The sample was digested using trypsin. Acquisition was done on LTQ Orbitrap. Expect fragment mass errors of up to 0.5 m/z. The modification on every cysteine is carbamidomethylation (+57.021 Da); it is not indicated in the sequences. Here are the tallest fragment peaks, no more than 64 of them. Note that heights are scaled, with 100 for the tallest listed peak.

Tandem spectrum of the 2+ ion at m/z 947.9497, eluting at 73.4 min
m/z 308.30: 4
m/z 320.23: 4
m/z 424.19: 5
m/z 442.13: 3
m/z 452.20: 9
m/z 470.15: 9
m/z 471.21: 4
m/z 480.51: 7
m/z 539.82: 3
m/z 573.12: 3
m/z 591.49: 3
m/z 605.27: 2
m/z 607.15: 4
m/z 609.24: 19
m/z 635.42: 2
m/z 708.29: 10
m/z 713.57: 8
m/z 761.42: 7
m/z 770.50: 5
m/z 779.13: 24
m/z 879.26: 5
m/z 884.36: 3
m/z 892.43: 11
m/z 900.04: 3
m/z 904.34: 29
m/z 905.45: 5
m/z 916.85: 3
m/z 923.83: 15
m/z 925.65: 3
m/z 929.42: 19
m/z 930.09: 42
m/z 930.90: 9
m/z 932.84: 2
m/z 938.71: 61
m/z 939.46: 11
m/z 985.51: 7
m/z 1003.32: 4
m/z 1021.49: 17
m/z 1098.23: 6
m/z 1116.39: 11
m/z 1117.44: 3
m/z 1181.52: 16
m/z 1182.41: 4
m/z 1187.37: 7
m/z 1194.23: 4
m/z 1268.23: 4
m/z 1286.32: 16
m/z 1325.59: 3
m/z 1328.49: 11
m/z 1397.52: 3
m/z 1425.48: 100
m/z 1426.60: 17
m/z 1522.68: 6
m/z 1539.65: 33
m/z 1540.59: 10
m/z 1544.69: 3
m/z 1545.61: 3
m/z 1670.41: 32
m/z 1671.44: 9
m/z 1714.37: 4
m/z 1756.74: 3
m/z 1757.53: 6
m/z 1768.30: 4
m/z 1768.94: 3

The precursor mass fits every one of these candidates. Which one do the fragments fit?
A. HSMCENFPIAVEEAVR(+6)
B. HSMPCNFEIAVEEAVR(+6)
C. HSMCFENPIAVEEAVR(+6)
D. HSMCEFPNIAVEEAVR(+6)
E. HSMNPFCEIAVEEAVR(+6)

E, that is, HSMNPFCEIAVEEAVR(+6). Matched b and y fragment ions: 16 for A, 17 for B, 16 for C, 16 for D and 23 for E.

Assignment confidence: 99%
Ion assignments:
| m/z | ion |
|---|---|
| 609.24 | y5 |
| 708.29 | y6 |
| 892.43 | y8 |
| 1021.49 | y9 |
| 1181.52 | y10 |
| 1328.49 | y11 |
| 1425.48 | y12 |
| 1539.65 | y13 |
| 770.50 | y13^2+ |
| 879.26 | y15^2+ |
| 470.15 | b4 |
| 1003.32 | b8 |
| 1116.39 | b9 |
| 1187.37 | b10 |
| 1286.32 | b11 |
| 1544.69 | b13 |
| 1522.68 | y13-NH3 |
| 452.20 | b4-H2O |
| 1397.52 | b12-H2O |
| 442.13 | a4 |
| 938.71 | precursor-H2O^2+ |
| 1117.44 | b9 M+1 |
| 1182.41 | y10 M+1 |
| 1426.60 | y12 M+1 |
| 1540.59 | y13 M+1 |
| 1545.61 | b13 M+1 |